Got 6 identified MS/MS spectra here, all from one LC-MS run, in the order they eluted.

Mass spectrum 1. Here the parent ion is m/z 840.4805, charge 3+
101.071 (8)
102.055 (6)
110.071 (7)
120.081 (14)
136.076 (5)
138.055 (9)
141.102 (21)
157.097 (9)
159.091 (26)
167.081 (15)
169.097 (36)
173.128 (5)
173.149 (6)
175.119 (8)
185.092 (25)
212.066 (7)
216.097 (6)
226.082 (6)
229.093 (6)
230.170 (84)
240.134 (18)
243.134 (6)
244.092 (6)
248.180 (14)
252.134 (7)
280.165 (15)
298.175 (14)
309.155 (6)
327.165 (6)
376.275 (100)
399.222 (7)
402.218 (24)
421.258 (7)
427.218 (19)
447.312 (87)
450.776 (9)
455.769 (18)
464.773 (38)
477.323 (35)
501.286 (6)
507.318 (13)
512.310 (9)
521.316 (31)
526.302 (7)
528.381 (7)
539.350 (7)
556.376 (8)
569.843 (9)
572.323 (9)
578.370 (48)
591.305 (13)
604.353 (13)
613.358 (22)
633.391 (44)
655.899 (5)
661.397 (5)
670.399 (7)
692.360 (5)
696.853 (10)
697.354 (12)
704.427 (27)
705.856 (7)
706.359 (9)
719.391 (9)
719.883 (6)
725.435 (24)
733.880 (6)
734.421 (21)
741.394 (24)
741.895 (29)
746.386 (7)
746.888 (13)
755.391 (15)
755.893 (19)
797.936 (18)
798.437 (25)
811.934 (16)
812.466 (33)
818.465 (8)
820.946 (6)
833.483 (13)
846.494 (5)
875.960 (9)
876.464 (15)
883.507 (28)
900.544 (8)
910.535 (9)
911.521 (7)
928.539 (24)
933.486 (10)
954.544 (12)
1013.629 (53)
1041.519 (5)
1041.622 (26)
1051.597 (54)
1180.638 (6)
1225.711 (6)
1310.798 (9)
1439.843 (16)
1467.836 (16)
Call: [+229.1629]-RGIPSTSIPSLEPAASFTTK[+229.1629] isolated at M+1
Conf.: 0.99
Share of listed intensity explained: 53%
Peak labels:
102.055  imm. E
120.081  imm. F
230.170  whole tag
240.134  PAA internal
280.165  IPS-18 internal
298.175  IPS internal
327.165  PAAS internal
376.275  y_1
399.222  IPST internal
421.258  b_6^2
427.218  PSLE internal
455.769  b_7-18^2
464.773  b_7^2
477.323  y_2
512.310  b_8-18^2
521.316  b_8^2
526.302  y_8^2
528.381  a_3
539.350  b_3-17
556.376  b_3
569.843  b_9^2
578.370  y_3
604.353  b_10-18^2
613.358  b_10^2
725.435  y_4
734.421  b_12^2
812.466  y_5
818.465  b_14^2
883.507  y_6
900.544  a_7
910.535  b_7-18
911.521  b_7-17
928.539  b_7
954.544  y_7
1013.629  a_8
1041.622  b_8
1051.597  y_8
1180.638  y_9
1225.711  b_10
1439.843  a_12
1467.836  b_12

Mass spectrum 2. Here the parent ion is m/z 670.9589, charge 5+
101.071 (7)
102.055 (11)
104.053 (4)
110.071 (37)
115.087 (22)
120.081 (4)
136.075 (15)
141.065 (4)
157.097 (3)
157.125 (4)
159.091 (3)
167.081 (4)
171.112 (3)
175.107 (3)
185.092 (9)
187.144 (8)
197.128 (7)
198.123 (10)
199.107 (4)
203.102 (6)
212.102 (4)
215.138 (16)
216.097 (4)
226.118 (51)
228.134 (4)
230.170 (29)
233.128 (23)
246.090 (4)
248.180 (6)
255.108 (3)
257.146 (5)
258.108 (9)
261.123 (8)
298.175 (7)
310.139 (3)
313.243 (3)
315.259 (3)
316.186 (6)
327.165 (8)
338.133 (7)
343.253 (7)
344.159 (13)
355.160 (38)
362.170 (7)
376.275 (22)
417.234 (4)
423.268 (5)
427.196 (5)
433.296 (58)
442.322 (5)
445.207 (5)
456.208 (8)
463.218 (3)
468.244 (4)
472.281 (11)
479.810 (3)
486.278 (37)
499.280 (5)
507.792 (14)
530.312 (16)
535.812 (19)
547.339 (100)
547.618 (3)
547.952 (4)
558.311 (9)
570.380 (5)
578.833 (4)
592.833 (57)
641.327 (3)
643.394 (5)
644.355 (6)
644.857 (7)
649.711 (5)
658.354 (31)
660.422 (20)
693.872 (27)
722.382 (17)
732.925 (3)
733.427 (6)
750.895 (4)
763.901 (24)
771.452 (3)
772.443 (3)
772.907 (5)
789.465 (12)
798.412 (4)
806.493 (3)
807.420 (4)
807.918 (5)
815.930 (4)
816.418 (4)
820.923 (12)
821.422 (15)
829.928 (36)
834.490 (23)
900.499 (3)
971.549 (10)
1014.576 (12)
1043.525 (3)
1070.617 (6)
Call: [+229.1629]-IVQTYHVNMAGTNPYTTITPQEINGK[+229.1629] isolated at M+2
Conf.: 0.99
Share of listed intensity explained: 86%
Peak labels:
101.071  imm. Q
102.055  imm. E
104.053  imm. M
110.071  imm. H
136.075  imm. Y
171.112  TP-28 internal
175.107  TT-28 internal
185.092  TT-18 internal
187.144  TI-28 internal
197.128  TI-18 internal
198.123  PQ-28 internal
199.107  TP internal
203.102  TT internal
212.102  NP internal
215.138  TI internal
216.097  TN internal
226.118  PQ internal
228.134  VQ internal
230.170  whole tag
233.128  PY-28 internal
246.090  NM internal
258.108  QE internal
261.123  PY internal
298.175  TTI-18 internal
315.259  a_1
316.186  TTI internal
327.165  TPQ internal
343.253  b_1
344.159  PYT-18 internal
355.160  PQE internal
362.170  PYT internal
376.275  y_1
417.234  TTIT internal
433.296  y_2
442.322  b_2
456.208  TPQE internal
463.218  PYTT internal
468.244  PQEI internal
486.278  b_6^2
499.280  y_7-17^2
507.792  y_7^2
530.312  y_3-17
535.812  b_7^2
547.339  y_3
558.311  y_8^2
570.380  b_3
592.833  b_8^2
643.394  y_4-17
658.354  b_9^2
660.422  y_4
693.872  b_10^2
722.382  b_11^2
763.901  b_12-18^2
771.452  y_5-18
772.443  y_5-17
772.907  b_12^2
789.465  y_5
806.493  a_5
820.923  b_13-18^2
821.422  b_13-17^2
829.928  b_13^2
834.490  b_5
900.499  y_6-17
971.549  b_6
1014.576  y_7
1070.617  b_7

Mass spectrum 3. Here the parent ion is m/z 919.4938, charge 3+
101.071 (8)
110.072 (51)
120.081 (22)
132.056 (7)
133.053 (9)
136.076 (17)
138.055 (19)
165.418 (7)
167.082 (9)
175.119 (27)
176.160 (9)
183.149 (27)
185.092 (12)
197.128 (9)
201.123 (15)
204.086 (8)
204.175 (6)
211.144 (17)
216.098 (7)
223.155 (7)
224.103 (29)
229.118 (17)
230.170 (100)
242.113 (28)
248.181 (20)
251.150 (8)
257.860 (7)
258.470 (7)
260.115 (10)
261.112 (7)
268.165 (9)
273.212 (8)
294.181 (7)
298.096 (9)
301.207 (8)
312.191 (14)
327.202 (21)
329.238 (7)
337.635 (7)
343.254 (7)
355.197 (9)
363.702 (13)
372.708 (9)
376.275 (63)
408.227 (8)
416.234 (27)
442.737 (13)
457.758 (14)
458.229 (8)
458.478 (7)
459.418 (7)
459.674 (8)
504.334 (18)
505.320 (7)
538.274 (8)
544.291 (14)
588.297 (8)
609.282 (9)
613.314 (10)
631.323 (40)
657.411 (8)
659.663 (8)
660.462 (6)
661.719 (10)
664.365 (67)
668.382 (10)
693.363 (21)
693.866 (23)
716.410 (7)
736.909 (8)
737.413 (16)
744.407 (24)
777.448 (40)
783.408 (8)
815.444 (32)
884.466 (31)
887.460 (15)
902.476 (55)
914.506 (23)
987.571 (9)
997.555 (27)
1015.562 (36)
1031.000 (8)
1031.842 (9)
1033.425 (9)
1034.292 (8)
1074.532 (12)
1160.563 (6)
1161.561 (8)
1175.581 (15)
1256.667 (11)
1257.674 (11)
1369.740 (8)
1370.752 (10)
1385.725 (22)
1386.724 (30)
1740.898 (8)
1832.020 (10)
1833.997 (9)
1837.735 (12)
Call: [+229.1629]-ADQSLASLPSGLPITC[+57.0215]HLC[+57.0215]QK[+229.1629] isolated at M+2
Conf.: 0.99
Share of listed intensity explained: 68%
Peak labels:
101.071  imm. Q
110.072  imm. H
167.082  PS-18 internal
183.149  LP-28 internal
185.092  PS internal
201.123  SL internal
211.144  LP internal
216.098  QS internal
223.155  HL-28 internal
224.103  PSG-18 internal
230.170  whole tag
242.113  PSG internal
251.150  HL internal
268.165  GLP internal
273.212  a_1
294.181  PIT-18 internal
298.096  C[+57.0215]H internal
301.207  b_1
312.191  PIT internal
355.197  LPSG internal
376.275  y_1
416.234  b_2
457.758  y_5^2
504.334  y_2
544.291  b_3
588.297  y_7^2
609.282  PITC[+57.0215]H internal
613.314  b_4-18
631.323  b_4
664.365  y_3
693.363  y_9^2
693.866  y_9^2 iso1
716.410  a_5
744.407  b_5
777.448  y_4
815.444  b_6
884.466  b_7-18
902.476  b_7
914.506  y_5
987.571  a_8
997.555  b_8-18
1015.562  b_8
1074.532  y_6
1175.581  y_7
1256.667  b_11
1257.674  b_11 iso1
1369.740  b_12
1370.752  b_12 iso1
1385.725  y_9
1386.724  y_9 iso1

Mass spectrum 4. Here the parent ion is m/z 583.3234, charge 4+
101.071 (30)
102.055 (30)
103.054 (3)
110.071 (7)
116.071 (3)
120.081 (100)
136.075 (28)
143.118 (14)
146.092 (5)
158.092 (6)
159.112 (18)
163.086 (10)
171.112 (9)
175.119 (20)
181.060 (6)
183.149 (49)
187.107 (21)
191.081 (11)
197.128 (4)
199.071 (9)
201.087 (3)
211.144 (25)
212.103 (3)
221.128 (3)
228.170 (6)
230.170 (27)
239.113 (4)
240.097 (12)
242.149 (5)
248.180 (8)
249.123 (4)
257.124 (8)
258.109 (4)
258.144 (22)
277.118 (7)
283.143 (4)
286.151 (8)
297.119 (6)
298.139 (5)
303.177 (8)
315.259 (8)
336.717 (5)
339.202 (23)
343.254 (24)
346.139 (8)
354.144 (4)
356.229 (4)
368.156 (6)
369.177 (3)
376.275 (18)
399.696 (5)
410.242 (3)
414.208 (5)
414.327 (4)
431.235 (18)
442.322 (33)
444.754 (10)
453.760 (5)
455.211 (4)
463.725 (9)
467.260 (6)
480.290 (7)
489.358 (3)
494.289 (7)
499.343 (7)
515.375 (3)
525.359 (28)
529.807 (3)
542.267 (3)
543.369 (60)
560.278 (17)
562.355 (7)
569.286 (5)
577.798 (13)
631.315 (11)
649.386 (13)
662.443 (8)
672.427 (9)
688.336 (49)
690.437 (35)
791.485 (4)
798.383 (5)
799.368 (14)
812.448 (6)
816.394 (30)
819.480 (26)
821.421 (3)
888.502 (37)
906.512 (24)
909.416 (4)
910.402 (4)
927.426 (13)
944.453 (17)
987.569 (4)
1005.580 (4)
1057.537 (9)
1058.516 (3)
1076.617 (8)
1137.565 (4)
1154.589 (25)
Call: [+229.1629]-LVTFESVAVPLQQGAEQQR isolated at M+1
Conf.: 0.99
Share of listed intensity explained: 80%
Peak labels:
101.071  imm. Q
102.055  imm. E
120.081  imm. F
143.118  VA-28 internal
158.092  y_1-17
159.112  SV-28 internal
171.112  VA internal
175.119  y_1
183.149  PL-28 internal
187.107  SV internal
197.128  VP internal
201.087  AE internal
211.144  PL internal
221.128  TF-28 internal
230.170  whole tag
240.097  EQ-18 internal
242.149  LQ internal
249.123  TF internal
257.124  QQ internal
258.109  EQ internal
258.144  SVA internal
277.118  FE internal
286.151  y_2-17
303.177  y_2
315.259  a_1
339.202  PLQ internal
343.254  b_1
399.696  y_7-18^2
414.208  y_3-17
414.327  a_2
431.235  y_3
442.322  b_2
463.725  y_8-18^2
467.260  PLQQ internal
515.375  a_3
525.359  b_3-18
542.267  y_4-18
543.369  b_3
560.278  y_4
569.286  y_10-17^2
577.798  y_10^2
631.315  y_5
662.443  a_4
672.427  b_4-18
688.336  y_6
690.437  b_4
791.485  a_5
798.383  y_7-18
799.368  y_7-17
816.394  y_7
819.480  b_5
888.502  b_6-18
906.512  b_6
927.426  y_8-17
944.453  y_8
987.569  b_7-18
1005.580  b_7
1057.537  y_9
1076.617  b_8
1137.565  y_10-17
1154.589  y_10

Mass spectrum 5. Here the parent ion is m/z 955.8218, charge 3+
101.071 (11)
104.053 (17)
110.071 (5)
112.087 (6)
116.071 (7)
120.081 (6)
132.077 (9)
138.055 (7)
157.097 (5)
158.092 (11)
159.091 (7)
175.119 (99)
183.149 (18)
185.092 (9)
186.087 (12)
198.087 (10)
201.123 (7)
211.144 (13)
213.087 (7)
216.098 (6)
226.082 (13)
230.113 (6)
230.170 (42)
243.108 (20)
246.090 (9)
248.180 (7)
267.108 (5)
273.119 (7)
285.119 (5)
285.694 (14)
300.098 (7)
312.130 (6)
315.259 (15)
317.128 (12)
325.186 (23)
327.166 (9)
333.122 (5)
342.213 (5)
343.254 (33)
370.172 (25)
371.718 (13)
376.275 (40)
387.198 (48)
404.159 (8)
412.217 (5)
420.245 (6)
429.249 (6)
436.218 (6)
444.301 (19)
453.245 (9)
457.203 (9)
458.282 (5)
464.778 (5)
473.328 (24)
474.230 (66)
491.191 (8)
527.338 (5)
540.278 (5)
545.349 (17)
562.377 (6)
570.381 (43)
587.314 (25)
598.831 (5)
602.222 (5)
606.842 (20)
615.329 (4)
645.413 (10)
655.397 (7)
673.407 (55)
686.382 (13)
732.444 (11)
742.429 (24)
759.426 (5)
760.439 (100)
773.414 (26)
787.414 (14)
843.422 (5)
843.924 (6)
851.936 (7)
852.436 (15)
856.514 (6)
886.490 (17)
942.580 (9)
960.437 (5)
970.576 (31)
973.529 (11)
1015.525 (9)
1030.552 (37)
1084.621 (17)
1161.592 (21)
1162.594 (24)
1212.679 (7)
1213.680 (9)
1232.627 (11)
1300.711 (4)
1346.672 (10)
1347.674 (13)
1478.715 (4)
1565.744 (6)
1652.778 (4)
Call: [+229.1629]-ITTQSPLNQSSMNAMGSLSVLSPDR isolated at M+2
Conf.: 0.95
Share of listed intensity explained: 73%
Peak labels:
101.071  imm. Q
104.053  imm. M
112.087  imm. R-17
157.097  SP-28 internal
158.092  y_1-17
175.119  y_1
183.149  PL-28 internal
185.092  SP internal
186.087  NA internal
198.087  QS-18 internal
201.123  SL internal
211.144  PL internal
213.087  PD internal
216.098  QS internal
230.113  TQ internal
230.170  whole tag
243.108  NQ internal
246.090  MN internal
273.119  y_2-17
315.259  a_1
317.128  MNA internal
325.186  PLN internal
333.122  SMN internal
343.254  b_1
370.172  y_3-17
387.198  y_3
404.159  SMNA internal
412.217  SPLN internal
444.301  b_2
453.245  PLNQ internal
457.203  y_4-17
474.230  y_4
527.338  b_3-18
540.278  PLNQS internal
545.349  b_3
587.314  y_5
645.413  a_4
655.397  b_4-18
673.407  b_4
686.382  y_6
732.444  a_5
742.429  b_5-18
760.439  b_5
773.414  y_7
886.490  y_8
942.580  a_7
970.576  b_7
973.529  y_9
1030.552  y_10
1084.621  b_8
1161.592  y_11
1162.594  y_11 iso1
1212.679  b_9
1213.680  b_9 iso1
1232.627  y_12
1346.672  y_13
1347.674  y_13 iso1

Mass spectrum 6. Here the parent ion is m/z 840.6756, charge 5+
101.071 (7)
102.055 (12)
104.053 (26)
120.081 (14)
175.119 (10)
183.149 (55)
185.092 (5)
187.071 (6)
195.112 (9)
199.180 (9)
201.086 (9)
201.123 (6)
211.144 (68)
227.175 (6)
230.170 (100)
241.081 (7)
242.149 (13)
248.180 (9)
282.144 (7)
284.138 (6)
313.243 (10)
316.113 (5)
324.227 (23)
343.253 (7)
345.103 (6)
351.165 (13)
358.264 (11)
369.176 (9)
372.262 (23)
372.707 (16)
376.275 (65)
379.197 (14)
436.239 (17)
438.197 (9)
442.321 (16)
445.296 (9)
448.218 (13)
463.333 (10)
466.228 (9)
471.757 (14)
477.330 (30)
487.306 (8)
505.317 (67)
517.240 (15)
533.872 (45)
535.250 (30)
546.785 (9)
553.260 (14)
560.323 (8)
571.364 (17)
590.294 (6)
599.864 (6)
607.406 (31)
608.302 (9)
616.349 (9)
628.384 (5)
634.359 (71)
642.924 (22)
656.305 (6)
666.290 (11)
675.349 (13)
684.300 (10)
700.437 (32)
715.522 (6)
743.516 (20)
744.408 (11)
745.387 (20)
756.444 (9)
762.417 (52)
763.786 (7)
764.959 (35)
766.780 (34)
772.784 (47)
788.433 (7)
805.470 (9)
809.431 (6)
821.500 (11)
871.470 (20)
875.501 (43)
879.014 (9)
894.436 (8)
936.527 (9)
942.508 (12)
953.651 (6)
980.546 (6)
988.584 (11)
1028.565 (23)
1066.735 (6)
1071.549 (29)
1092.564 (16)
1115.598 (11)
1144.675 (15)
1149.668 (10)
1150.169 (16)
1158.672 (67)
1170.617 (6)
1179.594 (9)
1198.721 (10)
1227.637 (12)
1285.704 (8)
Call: [+229.1629]-K[+229.1629]GVPIIFADELDDSK[+229.1629]PPPSSSMPLILQEEK[+229.1629] isolated at M+2
Conf.: 0.99
Share of listed intensity explained: 71%
Peak labels:
101.071  imm. Q
102.055  imm. E
104.053  imm. M
120.081  imm. F
183.149  PI-28 internal
185.092  PS internal
187.071  AD internal
195.112  PP internal
199.180  II-28 internal
211.144  PI internal
227.175  II internal
230.170  whole tag
242.149  LQ internal
282.144  PPS internal
316.113  ADE internal
324.227  PII internal
358.264  y_1-18
369.176  PPSS internal
372.262  b_3^2
372.707  y_4-18^2
376.275  y_1
379.197  PPPS internal
445.296  SK[+229.1629] internal
466.228  PPPSS internal
477.330  b_5^2
487.306  y_2-18
505.317  y_2
533.872  b_6^2
553.260  PPPSSS internal
560.323  DSK[+229.1629] internal
599.864  y_8^2
607.406  b_7^2
616.349  y_3-18
634.359  y_3
642.924  b_8^2
675.349  DDSK[+229.1629] internal
700.437  b_9^2
715.522  a_3
743.516  b_3
744.408  y_4-18
745.387  y_4-17
756.444  b_10-17^2
762.417  y_4
764.959  b_10^2
772.784  b_15^3
821.500  b_11^2
875.501  y_5
879.014  b_12^2
936.527  b_13^2
953.651  b_5
988.584  y_6
1066.735  b_6
1149.668  b_15-18^2
1150.169  b_15-17^2
1158.672  b_15^2
1198.721  y_8

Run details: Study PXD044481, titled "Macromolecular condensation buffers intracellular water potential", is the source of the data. Origin (species): Mus musculus. Conditions of this sample: material: primary lung fibroblasts; tmt channels: control, hypoosmotic, hyperosmotic, low temperature, high temperature (duplicates) mixed in one run. The sample was digested using trypsin. Run on Q Exactive, fragmented with HCD.